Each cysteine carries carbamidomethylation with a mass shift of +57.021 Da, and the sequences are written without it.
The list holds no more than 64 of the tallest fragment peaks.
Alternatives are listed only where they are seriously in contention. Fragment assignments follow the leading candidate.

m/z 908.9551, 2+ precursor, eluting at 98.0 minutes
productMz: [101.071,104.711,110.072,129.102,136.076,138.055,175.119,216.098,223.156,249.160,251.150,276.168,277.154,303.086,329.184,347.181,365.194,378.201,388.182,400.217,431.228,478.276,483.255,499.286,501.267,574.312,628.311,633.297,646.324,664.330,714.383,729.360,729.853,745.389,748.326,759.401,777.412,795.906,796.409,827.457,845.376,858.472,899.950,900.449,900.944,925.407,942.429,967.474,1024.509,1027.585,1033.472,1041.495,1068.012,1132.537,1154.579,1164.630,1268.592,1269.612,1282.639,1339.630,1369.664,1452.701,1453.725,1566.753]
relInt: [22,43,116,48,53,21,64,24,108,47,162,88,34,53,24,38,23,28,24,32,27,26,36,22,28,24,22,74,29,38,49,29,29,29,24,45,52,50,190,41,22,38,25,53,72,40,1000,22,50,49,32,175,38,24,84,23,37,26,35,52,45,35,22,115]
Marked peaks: y1 (175.119), y4 (574.312), y10 (1268.592), y11 (1339.630), y12 (1452.701), y13 (1566.753), b2 (251.150), b3 (365.194), b4 (478.276), b3-H2O (347.181), a2 (223.156), parent-H2O++ (899.950), parent-NH3++ (900.449), immonium H (110.072), immonium Y (136.076), parent-NH3++ M+1 (900.944)
Top hit: HLNLAEN[Deamidated]SSYIHVYR
Confidence: fairly confident
Other candidates: none
PTMs: deamidation on N7; Chemical formula: C81H121N23O25; Mass error: +2.9 ppm; Protein match: Protein kinase C and casein kinase substrate in neurons protein 1 (PACSIN1, Q9BY11); Residues: 255-269; Species: Homo sapiens; Stretches of unproven order: H1-L2, E6-I11, H12-Y14

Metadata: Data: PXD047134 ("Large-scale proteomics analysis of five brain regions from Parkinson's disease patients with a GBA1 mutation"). Material from Homo sapiens was analysed. Recorded for this sample: material: brain tissue; clinical group: idiopathic Parkinson's disease. Proteins were cut into peptides with trypsin. Spectra were acquired by HCD fragmentation; the instrument was Q Exactive HF.